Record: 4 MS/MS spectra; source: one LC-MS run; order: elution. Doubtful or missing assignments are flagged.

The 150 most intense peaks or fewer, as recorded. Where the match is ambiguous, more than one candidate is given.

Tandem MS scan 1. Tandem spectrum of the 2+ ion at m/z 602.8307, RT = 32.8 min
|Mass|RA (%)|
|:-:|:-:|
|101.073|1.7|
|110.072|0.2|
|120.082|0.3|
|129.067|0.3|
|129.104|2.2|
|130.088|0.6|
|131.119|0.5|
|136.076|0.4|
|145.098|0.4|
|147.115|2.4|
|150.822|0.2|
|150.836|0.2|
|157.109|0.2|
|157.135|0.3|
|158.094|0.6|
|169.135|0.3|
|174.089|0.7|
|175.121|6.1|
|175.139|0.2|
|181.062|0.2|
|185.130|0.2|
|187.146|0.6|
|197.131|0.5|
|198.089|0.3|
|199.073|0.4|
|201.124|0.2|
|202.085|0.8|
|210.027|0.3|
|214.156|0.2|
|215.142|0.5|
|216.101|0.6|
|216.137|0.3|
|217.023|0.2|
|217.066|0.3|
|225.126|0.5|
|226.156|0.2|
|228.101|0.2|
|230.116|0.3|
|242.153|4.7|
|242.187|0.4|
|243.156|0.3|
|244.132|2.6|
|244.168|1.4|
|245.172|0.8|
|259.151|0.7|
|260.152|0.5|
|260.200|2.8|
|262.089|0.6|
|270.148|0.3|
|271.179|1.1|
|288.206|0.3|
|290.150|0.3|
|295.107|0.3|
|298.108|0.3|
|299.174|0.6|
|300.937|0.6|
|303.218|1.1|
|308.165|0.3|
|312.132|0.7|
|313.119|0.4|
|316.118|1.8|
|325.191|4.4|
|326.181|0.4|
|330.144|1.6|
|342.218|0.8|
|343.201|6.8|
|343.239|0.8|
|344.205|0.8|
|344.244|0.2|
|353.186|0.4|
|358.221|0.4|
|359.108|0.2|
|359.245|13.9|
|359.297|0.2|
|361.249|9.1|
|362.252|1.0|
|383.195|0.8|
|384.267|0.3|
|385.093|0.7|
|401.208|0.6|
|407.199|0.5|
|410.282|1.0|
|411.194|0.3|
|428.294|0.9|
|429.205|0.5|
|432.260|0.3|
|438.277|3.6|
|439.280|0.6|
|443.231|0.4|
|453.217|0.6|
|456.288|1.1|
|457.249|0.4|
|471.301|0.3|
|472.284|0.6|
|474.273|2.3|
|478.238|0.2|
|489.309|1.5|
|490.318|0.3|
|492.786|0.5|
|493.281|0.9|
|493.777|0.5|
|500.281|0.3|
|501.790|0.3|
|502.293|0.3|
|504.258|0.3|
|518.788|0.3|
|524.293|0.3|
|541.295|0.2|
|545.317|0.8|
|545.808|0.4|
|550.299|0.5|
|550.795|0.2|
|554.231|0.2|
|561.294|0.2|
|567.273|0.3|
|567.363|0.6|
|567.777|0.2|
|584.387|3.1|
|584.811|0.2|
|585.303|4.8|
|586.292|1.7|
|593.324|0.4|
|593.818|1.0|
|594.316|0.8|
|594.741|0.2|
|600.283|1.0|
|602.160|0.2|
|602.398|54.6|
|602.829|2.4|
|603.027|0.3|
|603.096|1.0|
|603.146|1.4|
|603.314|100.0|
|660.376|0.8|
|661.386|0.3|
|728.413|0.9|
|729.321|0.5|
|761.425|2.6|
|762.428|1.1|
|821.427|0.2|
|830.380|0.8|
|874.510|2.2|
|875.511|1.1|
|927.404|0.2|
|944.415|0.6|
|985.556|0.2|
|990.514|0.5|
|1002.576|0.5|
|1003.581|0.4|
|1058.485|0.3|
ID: NSQLTDLEKR as its M+1 isotope (confidence 0.99)
Matched intensity: 9% | Measured neutral mass: 1203.647 Da (M+1 peak) | Order not shown by the fragments: N1-S2, D6-L7
Interpreted peaks:
immonium Q 101.073
y1-H2O 157.109
y1-NH3 158.094
a2 174.089
y1 175.121
b2 202.085
y2 303.218
b3-H2O 312.132
b3-NH3 313.119
b3 330.144
y3 432.260
b4 443.231
y8-H2O(2+) 492.786
y8-NH3(2+) 493.281
y8(2+) 501.790
y8(2+)+i 502.293
p-H2O(2+) 593.324
p-NH3(2+) 593.818
p-NH3(2+)+i 594.316
y5 660.376
y5+i 661.386
y6 761.425
y6+i 762.428
y7 874.510
y7+i 875.511
y8 1002.576
y8+i 1003.581

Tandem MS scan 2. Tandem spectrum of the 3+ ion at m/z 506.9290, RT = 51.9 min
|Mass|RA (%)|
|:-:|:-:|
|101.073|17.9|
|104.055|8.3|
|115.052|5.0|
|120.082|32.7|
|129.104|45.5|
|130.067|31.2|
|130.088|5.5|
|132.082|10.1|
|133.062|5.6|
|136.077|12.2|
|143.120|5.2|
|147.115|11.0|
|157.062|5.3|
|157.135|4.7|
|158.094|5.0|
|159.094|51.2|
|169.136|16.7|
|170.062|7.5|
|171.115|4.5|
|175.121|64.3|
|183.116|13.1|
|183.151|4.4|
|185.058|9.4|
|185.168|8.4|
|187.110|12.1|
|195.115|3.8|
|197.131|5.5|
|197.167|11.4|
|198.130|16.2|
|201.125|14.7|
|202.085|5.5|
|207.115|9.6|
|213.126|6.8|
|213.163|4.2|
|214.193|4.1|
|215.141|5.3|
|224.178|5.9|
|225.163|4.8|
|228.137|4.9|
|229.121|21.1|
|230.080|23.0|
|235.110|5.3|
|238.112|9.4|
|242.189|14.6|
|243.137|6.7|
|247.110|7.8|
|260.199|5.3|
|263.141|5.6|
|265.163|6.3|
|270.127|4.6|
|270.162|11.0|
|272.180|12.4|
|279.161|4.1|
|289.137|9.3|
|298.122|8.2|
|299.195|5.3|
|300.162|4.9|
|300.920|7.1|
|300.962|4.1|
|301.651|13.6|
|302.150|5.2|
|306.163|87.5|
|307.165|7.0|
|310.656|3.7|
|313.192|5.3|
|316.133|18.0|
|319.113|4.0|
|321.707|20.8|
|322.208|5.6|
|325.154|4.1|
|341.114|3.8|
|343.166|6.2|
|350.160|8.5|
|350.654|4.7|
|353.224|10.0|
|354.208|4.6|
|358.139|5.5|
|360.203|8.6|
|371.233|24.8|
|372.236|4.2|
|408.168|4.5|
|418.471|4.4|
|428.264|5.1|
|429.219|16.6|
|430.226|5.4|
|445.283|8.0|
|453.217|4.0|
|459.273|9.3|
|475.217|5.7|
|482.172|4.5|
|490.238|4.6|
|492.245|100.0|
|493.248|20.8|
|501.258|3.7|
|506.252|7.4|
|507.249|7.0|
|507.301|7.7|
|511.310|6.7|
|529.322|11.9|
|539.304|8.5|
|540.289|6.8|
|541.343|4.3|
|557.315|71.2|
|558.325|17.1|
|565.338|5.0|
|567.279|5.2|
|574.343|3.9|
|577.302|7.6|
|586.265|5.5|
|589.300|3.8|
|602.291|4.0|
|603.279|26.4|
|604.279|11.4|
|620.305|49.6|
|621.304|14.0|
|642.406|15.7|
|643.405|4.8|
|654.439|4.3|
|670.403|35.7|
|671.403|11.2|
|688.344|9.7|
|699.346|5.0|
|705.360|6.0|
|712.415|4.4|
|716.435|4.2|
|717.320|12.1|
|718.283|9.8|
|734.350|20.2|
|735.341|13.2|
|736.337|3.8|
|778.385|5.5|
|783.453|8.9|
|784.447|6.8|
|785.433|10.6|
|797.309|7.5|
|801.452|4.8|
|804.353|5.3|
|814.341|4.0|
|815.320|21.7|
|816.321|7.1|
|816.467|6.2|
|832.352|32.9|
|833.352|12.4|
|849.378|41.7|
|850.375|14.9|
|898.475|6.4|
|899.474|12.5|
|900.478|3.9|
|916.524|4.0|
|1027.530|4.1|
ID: KLEWIN[Deamidated]NQWMR (confidence 0.65) or KLEWINN[Deamidated]QWMR (confidence 0.30)
Measured neutral mass: 1517.765 Da
Interpreted peaks for the leading candidate:
immonium Q 101.073
immonium M 104.055
y1-NH3 158.094
immonium W 159.094
y1 175.121
int IN[Deamidated]-CO 201.125
int N[Deamidated]N-CO 202.085
a2 214.193
int LE-CO 215.141
b2-H2O 224.178
b2-NH3 225.163
int IN[Deamidated] 229.121
int N[Deamidated]N 230.080
y3-NH3(2+) 238.112
b2 242.189
int LE 243.137
b4(2+) 279.161
y2-NH3 289.137
int EW-H2O 298.122
y2 306.163
y2+i 307.165
y4(2+) 310.656
int EW 316.133
int IN[Deamidated]N 343.166
b3-H2O 353.224
b3-NH3 354.208
int N[Deamidated]NQ 358.139
b3 371.233
b3+i 372.236
int LEW 429.219
y3-NH3 475.217
y3 492.245
y3+i 493.248
p-NH3(3+) 501.258
a4 529.322
b4-H2O 539.304
b4-NH3 540.289
b4 557.315
y4-H2O 602.291
y4-NH3 603.279
y4-NH3+i 604.279
y4 620.305
y4+i 621.304
a5 642.406
a5+i 643.405
b5 670.403
b5+i 671.403
y5-NH3 717.320
y5 734.350
b6 785.433
y6-NH3 832.352
y6-NH3+i 833.352
y6 849.378
y6+i 850.375
b7 899.474
b7+i 900.478
b8 1027.530

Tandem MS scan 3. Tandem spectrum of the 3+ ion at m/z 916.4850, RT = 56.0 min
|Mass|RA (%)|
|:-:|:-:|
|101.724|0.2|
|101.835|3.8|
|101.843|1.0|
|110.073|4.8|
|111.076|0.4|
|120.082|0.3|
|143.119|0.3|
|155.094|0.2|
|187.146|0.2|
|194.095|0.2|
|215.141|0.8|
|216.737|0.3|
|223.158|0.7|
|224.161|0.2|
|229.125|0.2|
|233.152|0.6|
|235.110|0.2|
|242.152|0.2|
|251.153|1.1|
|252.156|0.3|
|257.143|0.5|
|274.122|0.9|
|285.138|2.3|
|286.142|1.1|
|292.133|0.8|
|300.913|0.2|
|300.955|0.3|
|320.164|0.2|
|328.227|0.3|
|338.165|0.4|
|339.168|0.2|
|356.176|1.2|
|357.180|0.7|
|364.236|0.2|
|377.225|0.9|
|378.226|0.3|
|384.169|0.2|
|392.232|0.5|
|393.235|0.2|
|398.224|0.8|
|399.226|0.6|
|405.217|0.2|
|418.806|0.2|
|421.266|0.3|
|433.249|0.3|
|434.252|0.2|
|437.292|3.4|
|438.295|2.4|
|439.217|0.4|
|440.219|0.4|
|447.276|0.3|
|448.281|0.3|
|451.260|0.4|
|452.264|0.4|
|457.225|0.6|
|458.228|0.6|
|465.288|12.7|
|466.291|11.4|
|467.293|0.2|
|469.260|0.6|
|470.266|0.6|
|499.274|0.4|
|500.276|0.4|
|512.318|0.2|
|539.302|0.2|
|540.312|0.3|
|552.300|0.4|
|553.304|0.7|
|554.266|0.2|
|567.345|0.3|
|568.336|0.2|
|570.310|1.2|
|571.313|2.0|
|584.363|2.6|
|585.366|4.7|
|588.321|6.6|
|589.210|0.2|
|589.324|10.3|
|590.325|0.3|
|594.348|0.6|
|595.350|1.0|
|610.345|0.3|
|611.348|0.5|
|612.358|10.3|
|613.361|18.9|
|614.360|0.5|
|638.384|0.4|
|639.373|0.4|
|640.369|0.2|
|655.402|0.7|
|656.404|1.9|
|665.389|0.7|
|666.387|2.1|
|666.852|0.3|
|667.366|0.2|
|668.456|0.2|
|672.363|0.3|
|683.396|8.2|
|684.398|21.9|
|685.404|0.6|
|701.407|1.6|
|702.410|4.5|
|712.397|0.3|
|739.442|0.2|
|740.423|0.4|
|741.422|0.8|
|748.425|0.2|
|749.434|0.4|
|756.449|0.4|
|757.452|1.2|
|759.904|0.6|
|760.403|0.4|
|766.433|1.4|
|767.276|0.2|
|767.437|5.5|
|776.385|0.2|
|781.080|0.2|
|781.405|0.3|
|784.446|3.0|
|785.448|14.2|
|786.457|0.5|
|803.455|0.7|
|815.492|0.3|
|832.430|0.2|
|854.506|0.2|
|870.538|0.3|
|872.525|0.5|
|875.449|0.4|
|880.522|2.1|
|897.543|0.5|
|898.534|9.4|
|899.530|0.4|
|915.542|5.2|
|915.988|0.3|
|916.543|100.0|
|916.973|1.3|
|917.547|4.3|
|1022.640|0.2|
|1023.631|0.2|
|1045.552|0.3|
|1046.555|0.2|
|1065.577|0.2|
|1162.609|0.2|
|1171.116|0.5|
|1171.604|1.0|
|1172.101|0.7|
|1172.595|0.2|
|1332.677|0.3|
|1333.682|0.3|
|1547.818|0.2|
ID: FSGIPNNLDQLTISEAGIVQSNHYK as its M+2 isotope (confidence 0.40)
Measured neutral mass: 2746.433 Da (M+2 peak)
Interpreted peaks:
immonium H 110.073
immonium H+i 111.076
immonium F 120.082
b2 235.110
b3-H2O 274.122
b3 292.133
a4 377.225
a4+i 378.226
b4 405.217
y12(2+) 666.852
y6 776.385
y7 875.449
y9 1045.552
y9+i 1046.555
y19(2+) 1065.577
y21-NH3(2+) 1162.609
y21(2+) 1171.116
y12 1332.677
y12+i 1333.682

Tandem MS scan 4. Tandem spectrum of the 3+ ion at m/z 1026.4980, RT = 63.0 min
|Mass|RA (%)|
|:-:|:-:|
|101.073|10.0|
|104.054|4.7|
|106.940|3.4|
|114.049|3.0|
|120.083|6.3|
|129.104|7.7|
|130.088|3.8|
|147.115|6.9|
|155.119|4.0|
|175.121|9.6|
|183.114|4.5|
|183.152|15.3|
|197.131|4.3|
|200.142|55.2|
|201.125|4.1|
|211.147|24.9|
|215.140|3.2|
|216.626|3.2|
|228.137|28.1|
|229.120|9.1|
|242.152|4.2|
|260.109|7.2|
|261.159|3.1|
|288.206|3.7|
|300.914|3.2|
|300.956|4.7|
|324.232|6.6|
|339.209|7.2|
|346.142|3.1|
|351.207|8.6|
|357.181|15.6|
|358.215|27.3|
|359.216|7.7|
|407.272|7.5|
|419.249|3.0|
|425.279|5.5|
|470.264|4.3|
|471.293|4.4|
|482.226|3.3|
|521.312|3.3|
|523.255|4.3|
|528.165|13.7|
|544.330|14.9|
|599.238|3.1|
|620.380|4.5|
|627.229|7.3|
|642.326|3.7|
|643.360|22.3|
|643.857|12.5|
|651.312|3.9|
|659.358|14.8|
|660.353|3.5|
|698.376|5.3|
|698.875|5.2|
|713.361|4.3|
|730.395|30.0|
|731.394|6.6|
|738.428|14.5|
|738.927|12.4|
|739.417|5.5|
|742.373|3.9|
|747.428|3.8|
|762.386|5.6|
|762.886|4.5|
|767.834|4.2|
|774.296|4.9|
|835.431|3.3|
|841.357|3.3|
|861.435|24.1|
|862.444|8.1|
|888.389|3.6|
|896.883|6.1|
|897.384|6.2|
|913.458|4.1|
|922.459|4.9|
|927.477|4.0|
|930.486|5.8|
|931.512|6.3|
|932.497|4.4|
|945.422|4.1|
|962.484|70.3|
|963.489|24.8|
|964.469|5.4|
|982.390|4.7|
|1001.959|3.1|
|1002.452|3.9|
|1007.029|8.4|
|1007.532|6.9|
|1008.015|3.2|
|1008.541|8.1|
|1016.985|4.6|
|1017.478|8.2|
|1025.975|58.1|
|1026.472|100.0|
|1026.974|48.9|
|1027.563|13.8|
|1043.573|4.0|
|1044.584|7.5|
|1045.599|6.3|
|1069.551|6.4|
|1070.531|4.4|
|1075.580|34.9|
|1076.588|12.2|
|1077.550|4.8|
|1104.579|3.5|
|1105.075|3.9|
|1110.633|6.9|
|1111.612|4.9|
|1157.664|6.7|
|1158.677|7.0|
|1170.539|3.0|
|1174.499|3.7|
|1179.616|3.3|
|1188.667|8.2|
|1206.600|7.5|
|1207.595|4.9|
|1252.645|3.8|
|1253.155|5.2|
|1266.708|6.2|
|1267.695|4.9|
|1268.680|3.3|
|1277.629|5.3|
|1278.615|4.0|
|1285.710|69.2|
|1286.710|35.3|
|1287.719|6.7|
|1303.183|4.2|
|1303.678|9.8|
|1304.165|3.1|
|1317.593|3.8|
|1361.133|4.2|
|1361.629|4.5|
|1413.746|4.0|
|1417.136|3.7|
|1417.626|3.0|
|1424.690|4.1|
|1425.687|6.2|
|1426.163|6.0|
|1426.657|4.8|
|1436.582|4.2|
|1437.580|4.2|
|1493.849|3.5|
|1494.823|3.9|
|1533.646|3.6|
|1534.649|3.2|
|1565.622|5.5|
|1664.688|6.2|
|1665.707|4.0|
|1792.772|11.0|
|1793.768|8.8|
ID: NIEN[Deamidated]FVADHEFSEMQPLITMADQQLR (confidence 0.90)
Matched intensity: 50% | Measured neutral mass: 3076.472 Da | Order not shown by the fragments: N1-I2, N4-E10, S12-E13
Interpreted peaks:
immonium Q 101.073
immonium M 104.054
immonium F 120.083
y1 175.121
int PL-CO 183.152
int IT-H2O 197.131
a2 200.142
int PL 211.147
int IT 215.140
b2 228.137
int QL 242.152
int MQ 260.109
y2 288.206
int PLI 324.232
int QPL 339.209
b3 357.181
int PLIT 425.279
y4 544.330
y5-NH3 642.326
y11(2+) 643.360
y11(2+)+i 643.857
y5 659.358
y12-H2O(2+) 698.376
y12-H2O(2+)+i 698.875
y6-NH3 713.361
y6 730.395
y6+i 731.394
y7 861.435
y7+i 862.444
b15-NH3(2+) 888.389
b15(2+) 896.883
b15(2+)+i 897.384
b16(2+) 945.422
y8 962.484
y8+i 963.489
b17(2+) 1001.959
b17(2+)+i 1002.452
y9 1075.580
y9+i 1076.588
b10 1170.539
y10 1188.667
y11-H2O 1267.695
y11-NH3 1268.680
y11 1285.710
y11+i 1286.710
y11+2i 1287.719
b11 1317.593
y23(2+) 1361.133
y23(2+)+i 1361.629
y24(2+) 1425.687
b13 1533.646
b13+i 1534.649
b14 1664.688
b15 1792.772
b15+i 1793.768

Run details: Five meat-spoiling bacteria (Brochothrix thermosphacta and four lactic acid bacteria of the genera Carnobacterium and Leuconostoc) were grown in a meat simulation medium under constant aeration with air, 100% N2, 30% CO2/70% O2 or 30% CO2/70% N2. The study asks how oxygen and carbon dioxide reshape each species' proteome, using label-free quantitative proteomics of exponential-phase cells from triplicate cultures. The sample: material: bacterial cells; medium: meat simulation medium; time: exponential growth phase. Digestion enzyme: trypsin. The instrument in this experiment was Q Exactive HF-X; ions were fragmented by HCD.